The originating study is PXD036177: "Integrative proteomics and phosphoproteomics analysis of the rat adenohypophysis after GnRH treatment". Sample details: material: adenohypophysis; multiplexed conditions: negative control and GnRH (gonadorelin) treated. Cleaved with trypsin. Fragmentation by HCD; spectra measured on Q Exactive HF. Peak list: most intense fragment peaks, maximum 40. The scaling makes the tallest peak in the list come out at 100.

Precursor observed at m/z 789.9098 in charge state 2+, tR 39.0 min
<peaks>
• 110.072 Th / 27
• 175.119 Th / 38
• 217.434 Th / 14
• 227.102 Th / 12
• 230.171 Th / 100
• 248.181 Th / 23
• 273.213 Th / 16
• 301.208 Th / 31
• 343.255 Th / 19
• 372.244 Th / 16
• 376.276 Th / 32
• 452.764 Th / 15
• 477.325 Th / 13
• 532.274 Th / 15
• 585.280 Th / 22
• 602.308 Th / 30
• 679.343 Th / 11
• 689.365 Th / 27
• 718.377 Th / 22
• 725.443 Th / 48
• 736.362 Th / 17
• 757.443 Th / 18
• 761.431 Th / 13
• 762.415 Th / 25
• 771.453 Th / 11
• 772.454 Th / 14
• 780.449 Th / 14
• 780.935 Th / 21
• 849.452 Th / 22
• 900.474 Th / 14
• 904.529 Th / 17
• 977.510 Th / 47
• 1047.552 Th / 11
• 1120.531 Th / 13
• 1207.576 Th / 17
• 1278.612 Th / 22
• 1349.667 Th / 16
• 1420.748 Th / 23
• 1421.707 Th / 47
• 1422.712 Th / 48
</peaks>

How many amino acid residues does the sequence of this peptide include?
Its length is 12 residues.

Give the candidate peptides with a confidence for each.
(+229.16)-AAC(+57.02)FGLQPGC(+57.02)LR
Est. probability: 0.99

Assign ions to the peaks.
175.119,y1
230.171,tag ion
273.213,a1
301.208,b1
372.244,b2
532.274,b3
585.280,y5-NH3
602.308,y5
679.343,b4
736.362,b5
849.452,b6
900.474,y8
977.510,b7
1047.552,y9
1207.576,y10
1278.612,y11

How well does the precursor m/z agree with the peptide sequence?
With a calculated m/z of 789.9077, the error comes to +2.6 ppm.

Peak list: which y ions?
y1, y5, y8, y9, y10 and y11.

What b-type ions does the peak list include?
b1, b2, b3, b4, b5, b6 and b7.

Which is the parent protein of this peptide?
Thimet oligopeptidase (Thop1, P24155), residues 425 to 436.